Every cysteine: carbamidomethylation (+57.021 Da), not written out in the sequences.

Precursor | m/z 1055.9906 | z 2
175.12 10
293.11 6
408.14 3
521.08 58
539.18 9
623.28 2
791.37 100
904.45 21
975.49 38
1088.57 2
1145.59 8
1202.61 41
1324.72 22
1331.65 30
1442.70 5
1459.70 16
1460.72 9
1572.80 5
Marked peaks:
175.12,y1
623.28,y5
791.37,y7
904.45,y8
975.49,y9
1088.57,y10
1145.59,y11
1202.61,y12
1331.65,y13
1459.70,y14
1572.80,y15
539.18,b4
1442.70,y14-NH3
293.11,internal YE
408.14,internal DYE
Proposed peptide: MDYELQEGGIALPAGFEDR (99%)
Modified residues: none; Precursor error: -0.5 ppm; Intensity explained: 77%; From protein: DUF1795 domain-containing protein (PP_3107, Q88I92); Location: 19-37

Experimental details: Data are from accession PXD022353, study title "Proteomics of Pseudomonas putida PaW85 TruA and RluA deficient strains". The sample material stems from Pseudomonas putida KT2440. Experimental condition: strain: PaW85 (KT2440 isogenic); material: whole cells; genotype: rluA deletion; medium: M9 glucose + casamino acids; time: mid-log phase. Proteolysis: trypsin. Data acquired on LTQ Orbitrap XL.